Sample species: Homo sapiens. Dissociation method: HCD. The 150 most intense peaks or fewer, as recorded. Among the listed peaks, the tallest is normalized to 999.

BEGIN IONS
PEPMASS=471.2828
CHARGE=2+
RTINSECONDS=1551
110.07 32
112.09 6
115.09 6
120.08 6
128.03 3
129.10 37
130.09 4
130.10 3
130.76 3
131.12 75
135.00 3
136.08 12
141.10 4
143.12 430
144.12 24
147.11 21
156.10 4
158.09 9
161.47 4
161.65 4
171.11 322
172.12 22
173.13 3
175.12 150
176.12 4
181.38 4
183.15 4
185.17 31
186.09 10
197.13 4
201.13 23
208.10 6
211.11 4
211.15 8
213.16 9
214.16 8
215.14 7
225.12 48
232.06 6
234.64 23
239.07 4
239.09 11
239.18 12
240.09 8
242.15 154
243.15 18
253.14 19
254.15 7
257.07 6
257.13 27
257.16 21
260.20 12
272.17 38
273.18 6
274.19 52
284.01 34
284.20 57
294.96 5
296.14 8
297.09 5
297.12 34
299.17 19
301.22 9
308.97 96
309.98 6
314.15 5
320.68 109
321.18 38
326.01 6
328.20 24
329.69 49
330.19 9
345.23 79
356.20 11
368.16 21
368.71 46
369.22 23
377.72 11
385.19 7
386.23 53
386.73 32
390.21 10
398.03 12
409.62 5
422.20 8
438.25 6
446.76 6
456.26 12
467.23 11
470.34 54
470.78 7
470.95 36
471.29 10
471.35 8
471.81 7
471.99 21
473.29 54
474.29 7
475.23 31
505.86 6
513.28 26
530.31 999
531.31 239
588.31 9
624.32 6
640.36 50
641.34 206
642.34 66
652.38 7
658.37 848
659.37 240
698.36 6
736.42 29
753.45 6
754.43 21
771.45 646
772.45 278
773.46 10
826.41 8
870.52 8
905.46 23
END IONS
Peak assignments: 175.12 -> y1, 274.19 -> y2, 345.23 -> y3, 473.29 -> y4, 530.31 -> y5, 658.37 -> y6, 329.69 -> y6^2+, 771.45 -> y7, 386.23 -> y7^2+, 870.52 -> y8, 171.11 -> b2, 284.20 -> b3, 158.09 -> y1-NH3, 257.16 -> y2-NH3, 328.20 -> y3-NH3, 456.26 -> y4-NH3, 513.28 -> y5-NH3, 641.34 -> y6-NH3, 754.43 -> y7-NH3, 377.72 -> y7-NH3^2+, 143.12 -> a2, 185.17 -> internal-VI-CO, 186.09 -> internal-QG, 213.16 -> internal-VI, 214.16 -> internal-IQ-CO, 242.15 -> internal-IQ, 257.13 -> internal-GQA, 299.17 -> internal-IQG, 314.15 -> internal-QGQ, 356.20 -> internal-GQAV, 385.19 -> internal-QGQA, 112.09 -> imm(R-NH3), 144.12 -> a2 iso1, 172.12 -> b2 iso1, 176.12 -> y1 iso1, 243.15 -> internal-IQ iso1, 330.19 -> y6^2+ iso1, 386.73 -> y7^2+ iso1, 474.29 -> y4 iso1, 531.31 -> y5 iso1, 642.34 -> y6-NH3 iso1, 659.37 -> y6 iso1, 772.45 -> y7 iso1, 773.46 -> y7 iso2
Leading candidate: AVIQGQAVR
Assignment confidence: 0.99
Mods: none | Formula: C40H72N14O12 | Calculated monoisotopic mass: 940.5454 Da | Error: +6.0 ppm | Taxon: Homo sapiens | Precursor neutral mass: 940.551 Da | Stretches of unproven order: none